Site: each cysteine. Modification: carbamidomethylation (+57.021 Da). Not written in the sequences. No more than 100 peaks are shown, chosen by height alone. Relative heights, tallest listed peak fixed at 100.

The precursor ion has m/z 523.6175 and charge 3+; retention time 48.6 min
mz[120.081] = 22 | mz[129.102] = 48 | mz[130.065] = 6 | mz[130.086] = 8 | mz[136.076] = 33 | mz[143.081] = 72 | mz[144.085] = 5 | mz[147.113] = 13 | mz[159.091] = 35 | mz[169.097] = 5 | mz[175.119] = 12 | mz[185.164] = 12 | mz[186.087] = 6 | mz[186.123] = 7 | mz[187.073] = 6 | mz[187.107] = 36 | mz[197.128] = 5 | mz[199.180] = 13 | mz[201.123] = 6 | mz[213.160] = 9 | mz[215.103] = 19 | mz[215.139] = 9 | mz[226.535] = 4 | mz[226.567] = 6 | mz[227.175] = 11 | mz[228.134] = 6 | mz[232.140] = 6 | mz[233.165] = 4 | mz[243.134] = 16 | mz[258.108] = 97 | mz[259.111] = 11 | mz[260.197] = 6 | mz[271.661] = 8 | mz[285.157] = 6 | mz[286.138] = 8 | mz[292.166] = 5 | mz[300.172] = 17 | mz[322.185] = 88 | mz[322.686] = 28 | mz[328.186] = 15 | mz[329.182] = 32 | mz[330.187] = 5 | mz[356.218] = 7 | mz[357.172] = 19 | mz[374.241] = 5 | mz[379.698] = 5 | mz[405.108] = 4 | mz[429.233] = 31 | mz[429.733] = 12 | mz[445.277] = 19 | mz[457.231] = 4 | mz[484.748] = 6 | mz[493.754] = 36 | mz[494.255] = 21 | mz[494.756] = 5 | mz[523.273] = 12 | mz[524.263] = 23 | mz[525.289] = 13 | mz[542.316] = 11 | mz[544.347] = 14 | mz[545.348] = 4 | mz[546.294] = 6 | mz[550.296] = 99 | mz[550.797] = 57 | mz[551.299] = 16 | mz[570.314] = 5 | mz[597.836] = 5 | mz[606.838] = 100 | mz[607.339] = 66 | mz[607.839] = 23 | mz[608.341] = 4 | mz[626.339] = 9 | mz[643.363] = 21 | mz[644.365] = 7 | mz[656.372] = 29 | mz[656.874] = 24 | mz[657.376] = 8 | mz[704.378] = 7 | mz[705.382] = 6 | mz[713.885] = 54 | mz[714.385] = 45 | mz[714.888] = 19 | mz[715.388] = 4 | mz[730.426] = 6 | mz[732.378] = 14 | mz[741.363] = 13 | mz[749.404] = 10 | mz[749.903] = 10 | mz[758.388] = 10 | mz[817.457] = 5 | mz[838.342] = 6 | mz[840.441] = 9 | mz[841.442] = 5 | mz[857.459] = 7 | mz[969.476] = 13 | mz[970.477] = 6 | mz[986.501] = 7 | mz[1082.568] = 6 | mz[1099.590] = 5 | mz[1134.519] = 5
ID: AADVILEVDTPGRGR
Reliability: firm
PTMs: none | Matched intensity: 77% | Bond coverage: 12 of 14 | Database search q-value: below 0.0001 | Organism: Fervidobacterium pennivorans | Observed mass: 1567.831 Da | Specificity: one end was not made by the enzyme
Identified fragments: 175.12 y1; 232.14 y2; 542.32 y5; 271.66 y5^2; 643.36 y6; 322.19 y6^2; 758.39 y7; 379.70 y7^2; 857.46 y8; 429.23 y8^2; 986.50 y9; 493.75 y9^2; 1099.59 y10; 550.30 y10^2; 606.84 y11^2; 656.37 y12^2; 713.89 y13^2; 749.40 y14^2; 143.08 b2; 258.11 b3; 357.17 b4; 525.29 y5-NH3; 626.34 y6-NH3; 741.36 y7-NH3; 969.48 y9-NH3; 484.75 y9-H2O^2; 597.84 y11-H2O^2; 329.18 a4; 185.16 internal VI-CO; 187.07 internal AD; 187.11 internal DV-CO; 199.18 internal IL-CO; 213.16 internal VI; 215.10 internal DV; 215.14 internal LE-CO; 227.18 internal IL; 243.13 internal LE; 286.14 internal ADV; 328.19 internal DVI; 356.22 internal ILE; 457.23 internal LEVD; 144.09 b2+i; 259.11 b3+i; 322.69 y6^2+i; 330.19 a4+i; 429.73 y8^2+i; 494.26 y9^2+i; 494.76 y9^2+2i; 550.80 y10^2+i; 551.30 y10^2+2i; 607.34 y11^2+i; 607.84 y11^2+2i; 608.34 y11^2+3i; 644.37 y6+i; 656.87 y12^2+i; 657.38 y12^2+2i; 714.39 y13^2+i; 714.89 y13^2+2i; 715.39 y13^2+3i; 749.90 y14^2+i; 970.48 y9-NH3+i

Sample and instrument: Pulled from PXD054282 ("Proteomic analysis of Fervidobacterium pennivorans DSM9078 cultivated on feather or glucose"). Sampled organism(s): Fervidobacterium pennivorans DSM 9078. Experimental condition: strain: DSM 9078; genome: CP003260. Peptides were generated by digestion with trypsin. Mass spectrometer used: Orbitrap Exploris 480.